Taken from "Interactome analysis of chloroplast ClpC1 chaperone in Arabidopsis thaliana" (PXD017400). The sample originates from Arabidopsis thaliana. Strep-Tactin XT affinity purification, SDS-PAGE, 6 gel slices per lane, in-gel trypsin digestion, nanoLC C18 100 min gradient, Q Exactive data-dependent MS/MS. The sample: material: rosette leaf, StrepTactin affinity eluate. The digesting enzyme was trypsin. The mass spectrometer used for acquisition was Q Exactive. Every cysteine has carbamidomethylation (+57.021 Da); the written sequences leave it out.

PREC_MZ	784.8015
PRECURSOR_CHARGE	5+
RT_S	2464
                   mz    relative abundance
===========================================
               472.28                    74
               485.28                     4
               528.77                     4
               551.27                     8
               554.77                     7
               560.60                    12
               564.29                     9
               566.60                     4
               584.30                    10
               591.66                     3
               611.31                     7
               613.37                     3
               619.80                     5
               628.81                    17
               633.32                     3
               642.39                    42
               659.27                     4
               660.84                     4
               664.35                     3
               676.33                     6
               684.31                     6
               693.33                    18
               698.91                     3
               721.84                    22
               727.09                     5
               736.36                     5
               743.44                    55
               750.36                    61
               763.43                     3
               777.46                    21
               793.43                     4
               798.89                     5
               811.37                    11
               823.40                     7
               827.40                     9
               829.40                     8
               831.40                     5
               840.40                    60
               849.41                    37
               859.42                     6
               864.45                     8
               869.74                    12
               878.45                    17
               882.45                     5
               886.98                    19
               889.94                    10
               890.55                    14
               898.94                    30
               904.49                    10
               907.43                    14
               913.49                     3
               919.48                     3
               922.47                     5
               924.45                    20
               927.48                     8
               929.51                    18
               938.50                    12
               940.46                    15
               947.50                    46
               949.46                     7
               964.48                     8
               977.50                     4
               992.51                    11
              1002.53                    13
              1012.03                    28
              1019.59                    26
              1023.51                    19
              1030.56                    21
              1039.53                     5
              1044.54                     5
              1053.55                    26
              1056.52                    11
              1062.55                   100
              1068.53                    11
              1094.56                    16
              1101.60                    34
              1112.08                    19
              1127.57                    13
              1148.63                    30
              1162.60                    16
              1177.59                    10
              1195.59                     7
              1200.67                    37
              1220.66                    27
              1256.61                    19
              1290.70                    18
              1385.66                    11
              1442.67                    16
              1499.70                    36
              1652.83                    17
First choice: GKEVAKAENEAEEGGPTVTESDIQHIVATWTGIPVEK - 99%
Modifications: none
Mass error: +5.7 ppm
Explained intensity: 68%
Backbone bonds with an ion: 22 of 36
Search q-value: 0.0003
Measured neutral mass: 3918.971 Da
Order not shown by the fragments: G1-A5, A7-N9, S21-H25, G32-I33, P34-K37
Fragment matches:
  472.28 y4
  485.28 b5
  528.77 b10 2+
  564.29 b11 2+
  566.60 b17 3+
  613.37 b6
  619.80 b12-H2O 2+
  628.81 b12 2+
  633.32 b19 3+
  642.39 y6
  676.33 b20 3+
  684.31 b13-H2O 2+
  693.33 b13 2+
  721.84 b14 2+
  743.44 y7
  750.36 b15 2+
  798.89 b16 2+
  840.40 b17-H2O 2+
  849.41 b17 2+
  869.74 b25 3+
  889.94 b18-H2O 2+
  898.94 b18 2+
  907.43 b26 3+
  927.48 b9
  929.51 y8
  938.50 y17-H2O 2+
  940.46 b27 3+
  947.50 y17 2+
  949.46 b19 2+
  1012.03 y18 2+
  1030.56 y9
  1053.55 y19-H2O 2+
  1056.52 b10
  1062.55 y19 2+
  1101.60 y10
  1112.08 y20 2+
  1127.57 b11
  1162.60 y21 2+
  1200.67 y11
  1256.61 b12
  1385.66 b13
  1442.67 b14
  1499.70 b15
Probably mixed in: EFAAEEISSMVLIK (2+, m/z 783.91): y8 890.55, y9 1019.59, y10 1148.63, y12 1290.70